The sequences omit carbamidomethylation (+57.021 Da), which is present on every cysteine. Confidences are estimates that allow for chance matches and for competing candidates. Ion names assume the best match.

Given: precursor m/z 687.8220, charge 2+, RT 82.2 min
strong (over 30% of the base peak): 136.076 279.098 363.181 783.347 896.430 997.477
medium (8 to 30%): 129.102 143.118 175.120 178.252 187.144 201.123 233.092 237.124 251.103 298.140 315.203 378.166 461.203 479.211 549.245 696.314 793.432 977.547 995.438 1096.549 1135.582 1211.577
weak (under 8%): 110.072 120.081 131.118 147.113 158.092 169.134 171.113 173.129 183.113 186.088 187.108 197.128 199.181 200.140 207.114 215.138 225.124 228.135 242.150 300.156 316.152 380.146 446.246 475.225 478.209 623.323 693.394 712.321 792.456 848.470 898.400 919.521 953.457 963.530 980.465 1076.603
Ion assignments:
immonium F: 120.081
immonium Y: 136.076
y1-17: 158.092
int VT-28: 173.129
y1: 175.120
int VT-18: 183.113
int TI-28: 187.144
int TI-18: 197.128
int VT: 201.123
int TI: 215.138
a2: 251.103
b2: 279.098
int DVT-18: 298.140
int DVT: 316.152
y3: 363.181
b3: 378.166
b4-18: 461.203
y4: 478.209
b4: 479.211
y5: 549.245
y6: 696.314
y7: 783.347
y8: 896.430
y9: 997.477
y10: 1096.549
y11: 1211.577
Best match: YDVTISFADGMR (very strong)
PTMs: none
Molecular formula: C60H91N15O20S
Monoisotopic mass: 1373.6286 Da
Share of listed intensity explained: 70%
Bonds covered: 10 of 11
Observed mass: 1373.629 Da

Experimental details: This sample is of Moorella thermoacetica ATCC 39073 origin. The sample: strain: ATCC 39073. The proteins were cleaved with trypsin. The peptide ions were fragmented by HCD; the mass spectrometer was Orbitrap Fusion Lumos.